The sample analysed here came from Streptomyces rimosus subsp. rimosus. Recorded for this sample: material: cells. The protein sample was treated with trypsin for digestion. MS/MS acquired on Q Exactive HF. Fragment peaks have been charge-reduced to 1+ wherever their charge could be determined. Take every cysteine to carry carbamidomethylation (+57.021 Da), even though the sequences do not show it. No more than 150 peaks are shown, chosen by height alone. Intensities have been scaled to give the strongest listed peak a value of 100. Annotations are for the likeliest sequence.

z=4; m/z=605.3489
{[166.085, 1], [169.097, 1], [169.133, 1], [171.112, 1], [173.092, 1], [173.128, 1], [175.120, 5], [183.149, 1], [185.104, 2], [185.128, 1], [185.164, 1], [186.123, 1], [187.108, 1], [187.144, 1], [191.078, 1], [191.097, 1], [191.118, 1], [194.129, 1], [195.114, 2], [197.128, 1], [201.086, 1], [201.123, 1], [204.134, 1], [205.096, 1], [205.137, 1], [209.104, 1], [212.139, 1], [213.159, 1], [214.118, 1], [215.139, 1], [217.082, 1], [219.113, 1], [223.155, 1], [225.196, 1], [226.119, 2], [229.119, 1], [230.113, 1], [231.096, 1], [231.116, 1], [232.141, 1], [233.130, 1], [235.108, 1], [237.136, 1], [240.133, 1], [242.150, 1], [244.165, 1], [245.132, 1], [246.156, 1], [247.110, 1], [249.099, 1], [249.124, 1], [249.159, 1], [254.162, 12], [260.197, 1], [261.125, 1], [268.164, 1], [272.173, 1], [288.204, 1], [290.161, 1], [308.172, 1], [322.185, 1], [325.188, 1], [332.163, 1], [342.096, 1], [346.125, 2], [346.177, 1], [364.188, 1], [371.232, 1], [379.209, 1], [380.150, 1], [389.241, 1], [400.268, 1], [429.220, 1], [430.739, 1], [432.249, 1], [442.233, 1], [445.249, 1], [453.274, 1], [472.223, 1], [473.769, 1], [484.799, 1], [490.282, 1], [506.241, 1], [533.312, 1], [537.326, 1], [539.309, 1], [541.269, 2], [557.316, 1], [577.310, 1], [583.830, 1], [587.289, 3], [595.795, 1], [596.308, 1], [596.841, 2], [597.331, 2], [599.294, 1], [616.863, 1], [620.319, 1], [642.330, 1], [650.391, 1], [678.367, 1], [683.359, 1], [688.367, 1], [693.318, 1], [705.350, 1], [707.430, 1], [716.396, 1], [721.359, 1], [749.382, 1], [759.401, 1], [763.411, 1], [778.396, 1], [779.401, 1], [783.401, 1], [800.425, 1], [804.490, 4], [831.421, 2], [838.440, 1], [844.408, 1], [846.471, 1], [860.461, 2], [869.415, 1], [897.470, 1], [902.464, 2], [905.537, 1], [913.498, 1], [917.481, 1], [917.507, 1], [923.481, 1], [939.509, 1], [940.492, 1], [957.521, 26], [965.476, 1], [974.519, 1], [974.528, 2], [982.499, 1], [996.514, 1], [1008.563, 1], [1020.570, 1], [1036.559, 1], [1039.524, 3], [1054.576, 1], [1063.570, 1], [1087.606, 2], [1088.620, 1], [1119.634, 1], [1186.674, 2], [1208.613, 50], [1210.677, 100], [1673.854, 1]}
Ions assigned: 175.120 y1; 272.173 y2; 400.268 y3; 537.326 y4; 707.430 y6; 804.490 y7; 905.537 y8; 453.274 y8++; 1020.570 y9; 1119.634 y10; 616.863 y11++; 171.112 b2; 846.471 b8; 974.528 b9; 1087.606 b10; 1186.674 b11; 650.391 b12++; 254.162 y2-H2O; 322.185 b6-NH3++; 379.209 b7-H2O++
Best match: GIVHRPDAQLVLVDTPGLHKPR 90%
Modified residues: none; Chemical formula: C108H180N34O29; Error: +0.4 ppm; Bond coverage: 14 of 21; Protein match: GTPase Era (era, A0ABY3Z6Z3); Organism: Streptomyces rimosus; Precursor neutral mass: 2417.366 Da; Stretches of unproven order: G1-I2, V3-A8, G17-L18